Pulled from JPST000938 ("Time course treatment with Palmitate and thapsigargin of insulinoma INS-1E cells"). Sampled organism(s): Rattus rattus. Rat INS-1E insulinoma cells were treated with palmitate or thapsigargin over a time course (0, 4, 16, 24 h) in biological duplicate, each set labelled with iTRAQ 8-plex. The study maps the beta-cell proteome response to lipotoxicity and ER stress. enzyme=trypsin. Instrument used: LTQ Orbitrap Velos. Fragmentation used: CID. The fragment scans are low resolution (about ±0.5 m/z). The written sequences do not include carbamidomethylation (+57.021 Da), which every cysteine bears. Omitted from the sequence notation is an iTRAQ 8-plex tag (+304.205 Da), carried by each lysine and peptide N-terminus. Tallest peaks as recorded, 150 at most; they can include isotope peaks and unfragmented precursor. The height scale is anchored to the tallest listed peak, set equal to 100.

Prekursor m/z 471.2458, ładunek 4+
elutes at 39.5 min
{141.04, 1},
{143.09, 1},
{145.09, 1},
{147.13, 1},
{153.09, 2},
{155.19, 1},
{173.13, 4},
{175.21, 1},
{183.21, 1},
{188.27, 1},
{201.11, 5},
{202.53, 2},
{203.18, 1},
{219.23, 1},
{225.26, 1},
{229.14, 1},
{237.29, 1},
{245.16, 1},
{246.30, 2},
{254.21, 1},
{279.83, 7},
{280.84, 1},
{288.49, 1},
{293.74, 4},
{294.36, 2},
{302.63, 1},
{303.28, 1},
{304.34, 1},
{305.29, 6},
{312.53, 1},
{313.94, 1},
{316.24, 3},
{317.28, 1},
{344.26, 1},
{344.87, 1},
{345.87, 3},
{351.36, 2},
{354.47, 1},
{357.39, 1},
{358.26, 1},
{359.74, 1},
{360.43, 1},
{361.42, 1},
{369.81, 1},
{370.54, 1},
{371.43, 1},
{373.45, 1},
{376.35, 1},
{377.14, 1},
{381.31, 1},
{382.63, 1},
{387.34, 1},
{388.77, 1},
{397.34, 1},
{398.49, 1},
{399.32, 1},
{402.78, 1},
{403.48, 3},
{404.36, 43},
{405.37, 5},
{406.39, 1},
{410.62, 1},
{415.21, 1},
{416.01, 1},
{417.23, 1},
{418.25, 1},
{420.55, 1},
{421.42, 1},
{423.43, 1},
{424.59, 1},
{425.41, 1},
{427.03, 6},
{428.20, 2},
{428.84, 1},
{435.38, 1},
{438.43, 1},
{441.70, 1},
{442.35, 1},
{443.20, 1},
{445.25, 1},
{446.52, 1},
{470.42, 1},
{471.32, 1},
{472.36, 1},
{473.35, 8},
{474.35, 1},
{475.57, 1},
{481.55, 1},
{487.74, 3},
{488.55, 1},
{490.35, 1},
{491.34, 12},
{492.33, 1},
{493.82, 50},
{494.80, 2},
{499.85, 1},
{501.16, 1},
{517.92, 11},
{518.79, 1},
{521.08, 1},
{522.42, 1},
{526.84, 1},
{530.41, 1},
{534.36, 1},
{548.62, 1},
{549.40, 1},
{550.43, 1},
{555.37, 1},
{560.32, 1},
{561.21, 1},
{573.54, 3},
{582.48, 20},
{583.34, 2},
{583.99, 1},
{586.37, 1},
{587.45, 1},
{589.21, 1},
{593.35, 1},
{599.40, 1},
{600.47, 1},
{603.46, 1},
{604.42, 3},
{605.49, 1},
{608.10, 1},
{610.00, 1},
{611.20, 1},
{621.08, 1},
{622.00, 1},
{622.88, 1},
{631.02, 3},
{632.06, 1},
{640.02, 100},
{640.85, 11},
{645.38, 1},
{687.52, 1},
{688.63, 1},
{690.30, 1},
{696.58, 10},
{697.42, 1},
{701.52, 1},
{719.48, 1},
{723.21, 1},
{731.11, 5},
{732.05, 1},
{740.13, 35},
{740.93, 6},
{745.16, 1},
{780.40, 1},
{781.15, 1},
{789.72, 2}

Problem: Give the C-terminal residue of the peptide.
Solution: Arginine (R).

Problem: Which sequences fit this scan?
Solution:
- VSLDEDNDRLM[Oxidation]VR [99%]

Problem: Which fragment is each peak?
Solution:
403.48	y6++
404.36	b1
405.37	b1 iso1
427.03	y10+++
491.34	b2
492.33	b2 iso1
493.82	y12+++
517.92	y8++
582.48	y9++
604.42	b3
605.49	b3 iso1
640.02	y10++
696.58	y11++
740.13	y12++

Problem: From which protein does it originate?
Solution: Seizure 6-like protein 2 (Sez6l2, A6I9J3, Rattus norvegicus), residues 395 to 407.

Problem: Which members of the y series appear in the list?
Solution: y6, y8, y9, y10, y11 and y12.